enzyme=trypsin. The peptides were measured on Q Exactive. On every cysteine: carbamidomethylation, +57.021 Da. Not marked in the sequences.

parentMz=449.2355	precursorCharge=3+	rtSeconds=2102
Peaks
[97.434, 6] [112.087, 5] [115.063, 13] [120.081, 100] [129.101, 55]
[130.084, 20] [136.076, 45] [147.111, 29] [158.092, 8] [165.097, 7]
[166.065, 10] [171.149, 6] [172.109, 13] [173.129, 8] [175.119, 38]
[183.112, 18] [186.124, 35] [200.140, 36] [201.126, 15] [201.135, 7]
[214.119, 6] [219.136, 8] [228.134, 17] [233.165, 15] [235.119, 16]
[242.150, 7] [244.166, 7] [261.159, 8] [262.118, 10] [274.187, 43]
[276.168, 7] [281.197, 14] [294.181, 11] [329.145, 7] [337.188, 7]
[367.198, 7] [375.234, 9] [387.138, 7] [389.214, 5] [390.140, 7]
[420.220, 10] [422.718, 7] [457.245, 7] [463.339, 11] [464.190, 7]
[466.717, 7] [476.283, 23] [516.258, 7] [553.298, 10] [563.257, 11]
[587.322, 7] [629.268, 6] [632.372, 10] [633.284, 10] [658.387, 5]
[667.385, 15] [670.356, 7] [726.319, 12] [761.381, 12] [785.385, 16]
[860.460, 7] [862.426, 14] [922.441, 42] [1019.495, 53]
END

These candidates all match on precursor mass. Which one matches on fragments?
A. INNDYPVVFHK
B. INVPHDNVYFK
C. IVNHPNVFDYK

Final answer: B, INVPHDNVYFK. The number of matched b and y ions is 2 for A, 8 for B and 3 for C.

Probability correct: 0.99
Labelled peaks:
120.081	imm(F)
129.101	y1-H2O
136.076	imm(Y)
147.111	y1
200.140	a2
228.134	b2
294.181	y2
329.145	int. DNV
457.245	y3
464.190	int. PHDN
563.257	int. PHDNV
670.356	y5
726.319	int. PHDNVY
785.385	y6
922.441	y7
1019.495	y8